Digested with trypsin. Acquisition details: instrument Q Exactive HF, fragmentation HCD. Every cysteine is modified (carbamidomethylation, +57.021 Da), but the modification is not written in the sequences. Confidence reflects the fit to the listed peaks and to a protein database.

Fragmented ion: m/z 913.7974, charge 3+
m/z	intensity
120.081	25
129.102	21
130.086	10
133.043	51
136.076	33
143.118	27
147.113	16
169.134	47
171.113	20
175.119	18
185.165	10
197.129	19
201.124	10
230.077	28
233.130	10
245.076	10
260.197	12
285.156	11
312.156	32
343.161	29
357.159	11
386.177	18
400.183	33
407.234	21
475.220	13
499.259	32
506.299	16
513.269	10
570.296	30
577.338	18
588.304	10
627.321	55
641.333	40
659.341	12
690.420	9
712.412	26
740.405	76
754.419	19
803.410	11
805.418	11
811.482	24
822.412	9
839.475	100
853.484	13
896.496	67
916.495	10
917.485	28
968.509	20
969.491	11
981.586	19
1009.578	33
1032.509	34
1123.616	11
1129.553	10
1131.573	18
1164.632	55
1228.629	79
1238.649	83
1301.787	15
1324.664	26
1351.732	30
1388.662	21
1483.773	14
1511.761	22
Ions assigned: 147.113 y1 +K; 260.197 y2 +L; 407.234 y3 +M[Oxidation]; 570.296 y4 +Y; 641.333 y5 +A; 754.419 y6 +L; 917.485 y7 +Y; 1032.509 y8 +D; 1131.573 y9 +V; 1228.629 y10 +P; 1388.662 y11 +C; 386.177 b3 +RND; 499.259 b4 +I; 627.321 b5 +Q; 740.405 b6 +I; 839.475 b7 +V; 896.496 b8 +G; 1009.578 b9 +I; 1123.616 b10 +N; 1238.649 b11 +D; 1351.732 b12 +L; 1511.761 b13 +C; 129.102 y1-H2O; 130.086 y1-NH3; 506.299 y4-CH4SO; 577.338 y5-CH4SO; 690.420 y6-CH4SO; 853.484 y7-CH4SO; 968.509 y8-CH4SO; 1164.632 y10-CH4SO; 1324.664 y11-CH4SO; 712.412 a6; 811.482 a7; 981.586 a9; 1483.773 a13; 143.118 int. GI-CO; 169.134 int. PV-CO; 171.113 int. GI; 197.129 int. PV; 230.077 int. ND; 285.156 int. GIN; 312.156 int. PVD; 343.161 int. NDI; 357.159 int. CPV; 400.183 int. GIND; 475.220 int. PVDY; 588.304 int. PVDYL; 659.341 int. PVDYLA; 133.043 imm C(cam); 136.076 imm Y
Best hit: RNDIQIVGINDLCPVDYLAYM[Oxidation]LK [confident, 99%]
Elemental formula: C121H195N31O37S2
Calculated mass: 2738.3772 Da
Backbone bonds with an ion: 20 of 22
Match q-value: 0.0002